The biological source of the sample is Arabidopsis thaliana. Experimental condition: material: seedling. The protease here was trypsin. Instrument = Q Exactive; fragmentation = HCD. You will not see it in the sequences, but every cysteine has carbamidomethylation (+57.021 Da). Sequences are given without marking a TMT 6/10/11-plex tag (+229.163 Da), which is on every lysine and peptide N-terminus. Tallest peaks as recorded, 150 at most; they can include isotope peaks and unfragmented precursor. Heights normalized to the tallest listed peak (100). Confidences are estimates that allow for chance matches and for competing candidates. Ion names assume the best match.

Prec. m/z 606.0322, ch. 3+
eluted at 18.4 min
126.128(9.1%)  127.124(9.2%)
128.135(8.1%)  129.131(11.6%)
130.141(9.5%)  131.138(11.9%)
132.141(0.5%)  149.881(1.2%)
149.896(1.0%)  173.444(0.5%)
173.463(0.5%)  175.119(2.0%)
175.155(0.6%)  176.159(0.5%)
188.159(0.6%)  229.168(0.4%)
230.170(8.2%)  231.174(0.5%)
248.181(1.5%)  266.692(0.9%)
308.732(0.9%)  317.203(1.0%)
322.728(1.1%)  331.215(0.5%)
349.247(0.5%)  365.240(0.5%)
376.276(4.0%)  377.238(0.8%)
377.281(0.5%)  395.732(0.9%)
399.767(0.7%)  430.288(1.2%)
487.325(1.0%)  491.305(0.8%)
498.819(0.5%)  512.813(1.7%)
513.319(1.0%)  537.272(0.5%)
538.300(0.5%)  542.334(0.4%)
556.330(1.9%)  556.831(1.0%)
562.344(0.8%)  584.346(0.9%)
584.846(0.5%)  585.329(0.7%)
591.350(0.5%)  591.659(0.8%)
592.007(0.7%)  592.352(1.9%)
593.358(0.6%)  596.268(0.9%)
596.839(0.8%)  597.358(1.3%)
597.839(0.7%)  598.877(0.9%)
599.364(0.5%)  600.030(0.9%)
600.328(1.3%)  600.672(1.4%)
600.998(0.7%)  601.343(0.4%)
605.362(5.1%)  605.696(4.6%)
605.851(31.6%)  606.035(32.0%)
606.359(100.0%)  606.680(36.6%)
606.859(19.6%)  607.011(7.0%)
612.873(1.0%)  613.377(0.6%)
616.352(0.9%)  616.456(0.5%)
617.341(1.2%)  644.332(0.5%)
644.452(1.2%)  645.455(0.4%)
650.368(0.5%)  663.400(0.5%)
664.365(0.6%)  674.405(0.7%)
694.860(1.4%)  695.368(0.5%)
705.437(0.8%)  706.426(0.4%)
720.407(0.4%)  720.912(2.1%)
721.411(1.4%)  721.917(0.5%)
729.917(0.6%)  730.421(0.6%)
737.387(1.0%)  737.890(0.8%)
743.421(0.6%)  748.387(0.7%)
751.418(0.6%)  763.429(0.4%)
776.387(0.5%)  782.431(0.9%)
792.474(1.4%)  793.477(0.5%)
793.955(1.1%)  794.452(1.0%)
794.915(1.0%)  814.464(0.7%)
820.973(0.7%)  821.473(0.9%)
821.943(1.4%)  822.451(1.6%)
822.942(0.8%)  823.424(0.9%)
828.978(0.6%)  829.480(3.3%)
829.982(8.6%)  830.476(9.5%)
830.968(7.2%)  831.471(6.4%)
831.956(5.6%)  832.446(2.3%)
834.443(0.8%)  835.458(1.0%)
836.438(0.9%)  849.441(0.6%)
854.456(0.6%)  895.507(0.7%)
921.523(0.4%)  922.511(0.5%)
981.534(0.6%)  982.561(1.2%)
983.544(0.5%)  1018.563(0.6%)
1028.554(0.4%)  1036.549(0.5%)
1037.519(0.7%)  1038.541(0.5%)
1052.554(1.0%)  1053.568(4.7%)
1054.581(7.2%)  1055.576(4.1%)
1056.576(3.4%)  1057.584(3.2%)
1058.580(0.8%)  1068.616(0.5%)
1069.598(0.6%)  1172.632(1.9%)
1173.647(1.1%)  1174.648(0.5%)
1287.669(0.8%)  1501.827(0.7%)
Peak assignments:
376.276	y1
491.305	y2
592.352	y3
705.437	y4
792.474	y5
921.523	y6
1018.563	y7
538.300	y8(2+)
1172.632	y9
644.452	b2
322.728	b2(2+)
399.767	b4(2+)
512.813	b6(2+)
556.330	b7(2+)
612.873	b8(2+)
663.400	b9(2+)
720.912	b10(2+)
616.456	a2
600.030	precursor-H2O(3+)
606.035	precursor(3+)
230.170	intact tag
126.128	reporter ion
127.124	reporter ion
128.135	reporter ion
129.131	reporter ion
130.141	reporter ion
131.138	reporter ion
132.141	reporter ion isotope
231.174	intact tag isotope
377.281	y1 isotope
513.319	b6(2+) isotope
556.831	b7(2+) isotope
593.358	y3 isotope
613.377	b8(2+) isotope
645.455	b2 isotope
721.411	b10(2+) isotope
721.917	b10(2+) 2nd isotope
793.477	y5 isotope
Proposed sequence: GKPGPESLTDK 99%
Elemental formula: C72[13C]12H141N16[15N]3O24
Calculated mass: 1815.0710 Da
Error: +2.0 ppm
Matched intensity: 28%
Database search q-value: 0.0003